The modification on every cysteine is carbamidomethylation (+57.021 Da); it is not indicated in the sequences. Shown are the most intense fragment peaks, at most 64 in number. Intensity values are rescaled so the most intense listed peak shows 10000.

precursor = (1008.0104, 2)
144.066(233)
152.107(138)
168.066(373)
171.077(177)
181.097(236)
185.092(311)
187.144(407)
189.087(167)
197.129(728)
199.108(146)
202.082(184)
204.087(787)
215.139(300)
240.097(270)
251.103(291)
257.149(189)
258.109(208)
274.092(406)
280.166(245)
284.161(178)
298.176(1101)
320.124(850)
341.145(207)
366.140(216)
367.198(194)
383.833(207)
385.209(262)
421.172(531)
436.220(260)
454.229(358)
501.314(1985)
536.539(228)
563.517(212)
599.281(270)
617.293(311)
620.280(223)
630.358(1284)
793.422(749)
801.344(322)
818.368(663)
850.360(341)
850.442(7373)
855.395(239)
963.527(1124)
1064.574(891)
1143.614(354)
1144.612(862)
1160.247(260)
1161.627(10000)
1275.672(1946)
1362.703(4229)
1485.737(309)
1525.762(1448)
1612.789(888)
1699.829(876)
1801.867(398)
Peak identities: 501.314 y4, 630.358 y5, 793.422 y6, 850.442 y7, 963.527 y8, 1064.574 y9, 1161.627 y10, 1275.672 y11, 1362.703 y12, 1525.762 y13, 1612.789 y14, 1699.829 y15, 215.139 b2, 1143.614 y10-H2O, 197.129 b2-H2O, 298.176 b3-H2O, 385.209 b4-H2O, 187.144 a2, 171.077 int. TS-H2O, 181.097 int. PT-H2O, 189.087 int. TS, 199.108 int. PT, 202.082 int. SN, 251.103 int. SY
Ranked matches:
1. LTTSSYSNPTIGYENRVL	near certain, 99%
PTMs: none
Formula: C88H139N23O31
Monoisotopic mass: 2014.0007 Da
Precursor error: +2.7 ppm
Intensity explained: 77%
Protein match: Galectin-3-binding protein (Lgals3bp, Q07797)
Protein positions: 498-515
Taxon: Mus musculus
Precursor neutral mass: 2014.006 Da

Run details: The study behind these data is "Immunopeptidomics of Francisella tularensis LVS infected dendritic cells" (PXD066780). Digestion: none; peptides measured without protease treatment. Spectra from Q Exactive.